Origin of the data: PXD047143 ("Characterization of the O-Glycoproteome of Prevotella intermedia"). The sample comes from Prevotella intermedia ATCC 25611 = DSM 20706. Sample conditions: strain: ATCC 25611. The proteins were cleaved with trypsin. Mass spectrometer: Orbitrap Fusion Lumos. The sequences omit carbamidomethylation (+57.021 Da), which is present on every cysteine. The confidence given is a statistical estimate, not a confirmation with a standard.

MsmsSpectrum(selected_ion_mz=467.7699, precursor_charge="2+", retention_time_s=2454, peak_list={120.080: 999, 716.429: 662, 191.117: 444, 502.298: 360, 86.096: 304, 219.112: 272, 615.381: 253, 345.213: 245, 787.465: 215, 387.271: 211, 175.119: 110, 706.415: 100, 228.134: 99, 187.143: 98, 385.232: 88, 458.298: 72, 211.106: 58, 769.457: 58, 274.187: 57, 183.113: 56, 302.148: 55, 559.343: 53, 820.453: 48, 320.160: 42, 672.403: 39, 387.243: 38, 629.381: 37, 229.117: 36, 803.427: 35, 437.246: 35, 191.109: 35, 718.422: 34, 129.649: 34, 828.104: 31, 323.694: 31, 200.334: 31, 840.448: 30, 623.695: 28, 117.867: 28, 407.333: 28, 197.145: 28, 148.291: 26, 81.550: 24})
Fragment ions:
- 175.12: y1
- 274.19: y2
- 387.27: y3
- 502.30: y4
- 615.38: y5
- 716.43: y6
- 787.47: y7
- 219.11: b2
- 320.16: b3
- 769.46: y7-H2O
- 385.23: y7-H2O++
- 302.15: b3-H2O
- 191.12: a2
- 229.12: LD internal
- 86.10: imm(L/I)
- 120.08: imm(F)
Candidate sequences:
1. FATLDLVR (99%)
Modified residues: none
Formula: C43H71N11O12
Backbone bonds with an ion: 7 of 7
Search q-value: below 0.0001
Neutral mass: 933.525 Da
Order not shown by the fragments: none